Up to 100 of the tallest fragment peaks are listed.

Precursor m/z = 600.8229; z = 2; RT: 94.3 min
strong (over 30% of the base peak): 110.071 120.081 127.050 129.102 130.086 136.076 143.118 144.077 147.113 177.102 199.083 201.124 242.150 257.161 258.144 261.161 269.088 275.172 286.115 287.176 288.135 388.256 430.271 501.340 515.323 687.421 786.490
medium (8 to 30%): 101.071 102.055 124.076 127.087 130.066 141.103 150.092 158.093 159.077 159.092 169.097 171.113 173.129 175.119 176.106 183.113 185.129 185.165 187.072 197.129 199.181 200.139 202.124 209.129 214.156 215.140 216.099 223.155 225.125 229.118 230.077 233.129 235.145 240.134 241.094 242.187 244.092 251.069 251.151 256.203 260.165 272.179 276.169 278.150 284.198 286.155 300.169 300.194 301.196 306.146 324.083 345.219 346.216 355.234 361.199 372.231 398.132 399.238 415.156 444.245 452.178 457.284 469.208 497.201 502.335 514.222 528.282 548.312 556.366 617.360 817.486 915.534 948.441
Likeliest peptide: [+57.0215]-NNEVWLIQK [0.55]
Marked peaks:
| m/z | ion |
|---|---|
| 101.071 | immonium Q |
| 102.055 | immonium E |
| 129.102 | y1-H2O |
| 130.086 | y1-NH3 |
| 144.077 | a1 |
| 147.113 | y1 |
| 159.092 | immonium W |
| 257.161 | y2-H2O |
| 258.144 | y2-NH3 |
| 269.088 | b2-NH3 |
| 275.172 | y2 |
| 286.115 | b2 |
| 355.234 | int(LIQ) |
| 388.256 | y3 |
| 398.132 | b3-NH3 |
| 399.238 | int(VWL) |
| 415.156 | b3 |
| 497.201 | b4-NH3 |
| 501.340 | y4 |
| 514.222 | b4 |
| 528.282 | int(EVWL) |
| 687.421 | y5 |
| 786.490 | y6 |
| 915.534 | y7 |

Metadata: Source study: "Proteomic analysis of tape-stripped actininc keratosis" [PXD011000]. The specimen is from Homo sapiens. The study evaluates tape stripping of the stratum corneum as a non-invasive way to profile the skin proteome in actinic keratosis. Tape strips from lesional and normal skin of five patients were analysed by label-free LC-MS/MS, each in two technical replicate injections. Recorded for this sample: material: skin stratum corneum (tape strip); clinical group: actinic keratosis lesion. Cleavage enzyme: trypsin. The measurements used Q Exactive as the mass spectrometer and HCD for fragmentation.